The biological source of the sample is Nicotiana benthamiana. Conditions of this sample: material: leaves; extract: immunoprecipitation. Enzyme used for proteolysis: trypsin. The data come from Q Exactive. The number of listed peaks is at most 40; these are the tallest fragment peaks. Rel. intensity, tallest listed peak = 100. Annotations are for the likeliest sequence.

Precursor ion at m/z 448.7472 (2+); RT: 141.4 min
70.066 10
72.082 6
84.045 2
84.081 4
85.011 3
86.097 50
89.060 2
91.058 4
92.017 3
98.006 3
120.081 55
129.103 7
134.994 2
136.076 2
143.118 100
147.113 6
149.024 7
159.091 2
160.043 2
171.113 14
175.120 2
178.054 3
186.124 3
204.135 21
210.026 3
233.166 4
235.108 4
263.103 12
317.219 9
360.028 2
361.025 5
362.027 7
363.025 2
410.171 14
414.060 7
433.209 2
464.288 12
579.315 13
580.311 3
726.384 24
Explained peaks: 147.11 -> y1 +K, 204.14 -> y2 +G, 317.22 -> y3 +I, 464.29 -> y4 +F, 579.32 -> y5 +D, 726.38 -> y6 +F, 171.11 -> b2 +GL, 433.21 -> b4 +FD, 129.10 -> y1-18, 186.12 -> y2-18, 143.12 -> a2, 235.11 -> internal FD-28, 263.10 -> internal FD, 410.17 -> internal FDF, 84.08 -> Imm-K-17, 86.10 -> Imm-L/I, 120.08 -> Imm-F
Call: GLFDFIGK [50%] or GLFDFLGK [50%]
Leucine and isoleucine cannot be told apart here.